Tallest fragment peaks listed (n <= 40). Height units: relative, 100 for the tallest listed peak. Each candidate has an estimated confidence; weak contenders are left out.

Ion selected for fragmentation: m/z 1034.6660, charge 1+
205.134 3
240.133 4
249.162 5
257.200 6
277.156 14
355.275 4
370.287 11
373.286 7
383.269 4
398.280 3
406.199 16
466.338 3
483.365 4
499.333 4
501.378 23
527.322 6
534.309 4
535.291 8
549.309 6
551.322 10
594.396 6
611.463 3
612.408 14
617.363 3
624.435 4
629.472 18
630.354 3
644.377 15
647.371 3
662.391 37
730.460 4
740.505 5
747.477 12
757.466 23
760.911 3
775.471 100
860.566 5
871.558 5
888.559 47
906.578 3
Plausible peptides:
* LYEKKLLK | near certain
Modifications: none; Formula: C50H87N11O12; Theoretical neutral mass: 1033.6536 Da; Precursor error: +5.0 ppm; Share of listed intensity explained: 79%; Precursor neutral mass: 1033.659 Da; Stretches of unproven order: L1-Y2
Ions assigned: 775.47 [b6], 888.56 [b7], 662.39 [b5], 757.47 [b6-18], 501.38 [y4], 629.47 [y5], 406.20 [b3], 644.38 [b5-18], 277.16 [b2], 747.48 [a6], 370.29 [int(KKL)], 373.29 [y3], 257.20 [int(KK)], 549.31 [int(YEKK)], 740.51 [y6-18], 249.16 [a2], 860.57 [a7], 355.28 [y3-18], 499.33 [int(EKKL)], 483.37 [y4-18]

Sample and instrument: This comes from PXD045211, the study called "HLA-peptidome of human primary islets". The specimen is from Homo sapiens. Sample details: material: pancreatic islets; clinical group: non-diabetic donor; treatment: none (untreated); extract: HLA class I-bound peptides (W6/32 immunoprecipitation). Protease: none. Data acquired on timsTOF SCP.